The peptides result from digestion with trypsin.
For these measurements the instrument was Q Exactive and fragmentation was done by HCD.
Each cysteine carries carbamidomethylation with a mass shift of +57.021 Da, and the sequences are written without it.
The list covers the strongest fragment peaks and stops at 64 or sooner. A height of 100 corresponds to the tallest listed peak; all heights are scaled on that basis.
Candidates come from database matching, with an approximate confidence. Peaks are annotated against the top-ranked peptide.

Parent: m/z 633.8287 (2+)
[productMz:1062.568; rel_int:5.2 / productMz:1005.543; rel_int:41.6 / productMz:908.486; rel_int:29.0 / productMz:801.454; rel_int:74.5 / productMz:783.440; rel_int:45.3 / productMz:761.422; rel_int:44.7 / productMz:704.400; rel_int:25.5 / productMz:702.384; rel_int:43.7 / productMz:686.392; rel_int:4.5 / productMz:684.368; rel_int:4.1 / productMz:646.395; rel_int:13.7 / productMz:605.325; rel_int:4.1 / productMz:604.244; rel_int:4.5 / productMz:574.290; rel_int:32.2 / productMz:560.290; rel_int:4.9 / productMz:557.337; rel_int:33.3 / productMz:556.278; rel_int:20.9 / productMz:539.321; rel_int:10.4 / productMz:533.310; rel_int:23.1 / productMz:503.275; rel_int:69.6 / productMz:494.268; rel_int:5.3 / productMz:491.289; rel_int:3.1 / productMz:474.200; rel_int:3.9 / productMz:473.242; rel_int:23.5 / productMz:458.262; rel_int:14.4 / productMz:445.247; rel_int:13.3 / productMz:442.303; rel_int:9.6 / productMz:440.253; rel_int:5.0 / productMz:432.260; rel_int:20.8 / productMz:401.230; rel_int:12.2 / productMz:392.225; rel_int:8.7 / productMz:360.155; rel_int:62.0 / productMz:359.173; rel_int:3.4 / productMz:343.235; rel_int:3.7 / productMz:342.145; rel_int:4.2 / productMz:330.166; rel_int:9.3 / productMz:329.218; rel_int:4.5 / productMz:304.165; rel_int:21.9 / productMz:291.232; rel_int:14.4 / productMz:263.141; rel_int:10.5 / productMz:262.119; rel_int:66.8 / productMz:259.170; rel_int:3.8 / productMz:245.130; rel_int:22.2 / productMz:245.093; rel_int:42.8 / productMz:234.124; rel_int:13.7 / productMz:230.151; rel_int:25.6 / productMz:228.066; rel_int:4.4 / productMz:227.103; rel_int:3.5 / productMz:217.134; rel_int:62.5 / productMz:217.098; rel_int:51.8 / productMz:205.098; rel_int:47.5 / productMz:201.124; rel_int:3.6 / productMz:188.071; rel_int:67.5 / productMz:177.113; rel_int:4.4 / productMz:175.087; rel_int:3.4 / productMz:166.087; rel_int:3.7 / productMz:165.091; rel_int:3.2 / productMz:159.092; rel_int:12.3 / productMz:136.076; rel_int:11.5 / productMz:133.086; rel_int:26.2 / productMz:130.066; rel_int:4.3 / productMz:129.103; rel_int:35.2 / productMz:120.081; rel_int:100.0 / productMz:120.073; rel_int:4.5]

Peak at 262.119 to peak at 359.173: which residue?
Measured gap 97.054 versus residue mass 97.053: a match to proline (P).

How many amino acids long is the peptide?
10 residues in total.

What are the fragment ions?
120.081 Imm-F | 159.092 Imm-W | 205.098 y1 | 217.134 internal PF-CO | 230.151 internal TK | 234.124 a2 | 245.093 b2-NH3 | 245.130 internal PF | 262.119 b2 | 304.165 y2 | 329.218 internal TKV | 330.166 internal DLT | 342.145 b3-NH3 | 343.235 internal LTK | 359.173 b3 | 360.155 internal PFD | 432.260 y3 | 442.303 internal LTKV | 458.262 internal DLTK | 473.242 b8-H2O 2+ | 474.200 internal NPFD | 494.268 y8-H2O 2+ | 503.275 y8 2+ | 533.310 y4 | 560.290 y9 2+ | 574.290 internal PFDLT | 604.244 b5-NH3 | 646.395 y5 | 702.384 internal PFDLTK | 761.422 y6 | 908.486 y7 | 1005.543 y8 | 1062.568 b9

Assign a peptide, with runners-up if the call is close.
FNPFDLTKVW
Confidence: 0.99
Lower-ranked matches: none

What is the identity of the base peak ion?
m/z: 120.081 | Ion: Imm-F | Description: the immonium ion of phenylalanine